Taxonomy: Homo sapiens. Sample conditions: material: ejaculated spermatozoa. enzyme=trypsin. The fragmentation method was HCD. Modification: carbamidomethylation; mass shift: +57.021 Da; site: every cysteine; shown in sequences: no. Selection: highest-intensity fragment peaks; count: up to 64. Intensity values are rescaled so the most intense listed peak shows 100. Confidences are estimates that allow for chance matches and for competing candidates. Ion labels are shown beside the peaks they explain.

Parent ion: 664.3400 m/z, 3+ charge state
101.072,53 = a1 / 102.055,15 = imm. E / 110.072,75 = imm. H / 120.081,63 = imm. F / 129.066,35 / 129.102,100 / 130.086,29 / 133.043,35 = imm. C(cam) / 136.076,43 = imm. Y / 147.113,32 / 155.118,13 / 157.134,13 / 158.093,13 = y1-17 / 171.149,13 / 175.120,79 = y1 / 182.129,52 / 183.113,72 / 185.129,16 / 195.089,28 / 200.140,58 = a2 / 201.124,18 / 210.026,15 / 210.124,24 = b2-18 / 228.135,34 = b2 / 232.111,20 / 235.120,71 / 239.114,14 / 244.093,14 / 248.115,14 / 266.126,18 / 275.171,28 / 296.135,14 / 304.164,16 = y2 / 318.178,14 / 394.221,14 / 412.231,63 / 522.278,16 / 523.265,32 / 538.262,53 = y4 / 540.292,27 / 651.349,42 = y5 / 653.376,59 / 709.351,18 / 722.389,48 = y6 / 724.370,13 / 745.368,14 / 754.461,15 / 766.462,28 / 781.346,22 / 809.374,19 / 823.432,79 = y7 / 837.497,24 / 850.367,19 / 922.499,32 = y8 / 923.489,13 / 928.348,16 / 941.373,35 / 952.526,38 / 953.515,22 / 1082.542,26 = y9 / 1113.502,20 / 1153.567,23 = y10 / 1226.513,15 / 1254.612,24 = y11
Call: QVFKPHTACVTALAYER
Confidence: strong
Modified residues: only the fixed ones
Elemental formula: C89H139N25O25S
Precursor mass error: -5.7 ppm
Backbone bonds with an ion: 11 of 16
Protein: Cilia- and flagella-associated protein 44 (CFAP44, Q96MT7)
Location: 569-585
Precursor neutral mass: 1989.998 Da
Stretches of unproven order: Q1-V2, F3-H6, A14-Y15